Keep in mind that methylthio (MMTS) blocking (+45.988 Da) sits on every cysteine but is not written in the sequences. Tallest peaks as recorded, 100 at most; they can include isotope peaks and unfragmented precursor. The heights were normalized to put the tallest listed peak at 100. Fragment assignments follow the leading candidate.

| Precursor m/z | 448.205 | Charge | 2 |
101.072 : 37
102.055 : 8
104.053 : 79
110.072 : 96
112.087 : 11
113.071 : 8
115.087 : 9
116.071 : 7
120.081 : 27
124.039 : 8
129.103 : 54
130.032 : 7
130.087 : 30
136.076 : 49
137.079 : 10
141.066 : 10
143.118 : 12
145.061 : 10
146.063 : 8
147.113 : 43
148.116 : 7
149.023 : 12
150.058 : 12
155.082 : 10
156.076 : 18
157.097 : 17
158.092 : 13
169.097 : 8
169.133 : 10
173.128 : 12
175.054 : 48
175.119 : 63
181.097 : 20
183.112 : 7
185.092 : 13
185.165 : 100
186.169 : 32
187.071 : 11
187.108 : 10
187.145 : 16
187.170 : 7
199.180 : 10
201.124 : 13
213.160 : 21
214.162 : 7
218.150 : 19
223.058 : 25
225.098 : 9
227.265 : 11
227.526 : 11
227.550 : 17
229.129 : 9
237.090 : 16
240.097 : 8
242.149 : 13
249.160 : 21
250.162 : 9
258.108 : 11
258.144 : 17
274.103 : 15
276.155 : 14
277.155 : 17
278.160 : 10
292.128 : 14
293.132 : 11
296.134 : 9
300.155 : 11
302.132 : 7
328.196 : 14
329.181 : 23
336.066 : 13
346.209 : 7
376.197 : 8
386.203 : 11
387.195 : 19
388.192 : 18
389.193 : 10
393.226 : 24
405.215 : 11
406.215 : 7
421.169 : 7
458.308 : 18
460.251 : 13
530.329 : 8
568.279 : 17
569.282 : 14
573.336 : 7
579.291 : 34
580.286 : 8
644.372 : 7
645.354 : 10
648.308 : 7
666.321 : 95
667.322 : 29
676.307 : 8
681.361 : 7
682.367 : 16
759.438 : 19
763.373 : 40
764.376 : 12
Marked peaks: 147.113 y1, 218.150 y2, 346.209 y3, 530.329 y5, 645.354 y6, 129.103 y1-H2O, 130.087 y1-NH3, 201.124 y2-NH3, 328.196 y3-H2O, 329.181 y3-NH3, 223.058 a2, 101.072 imm(Q), 148.116 y1 isotope
ID: TCDALQAK, fairly high, 90%
Molecular formula: C35H62N10O13S2
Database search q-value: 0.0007
Organism: Homo sapiens
Precursor neutral mass: 894.395 Da
Stretches of unproven order: T1-C2, A4-L5

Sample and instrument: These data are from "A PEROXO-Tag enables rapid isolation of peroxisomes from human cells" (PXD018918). Organism(s): Homo sapiens. Conditions of this sample: strain: HEK293T; material: whole-cell lysate; extract: none (whole-cell digest); pool: Control-PEROXO and HA-PEROXO cells combined, high pH fractionated. Proteins were proteolysed with trypsin. The measurements were made on Q Exactive HF-X.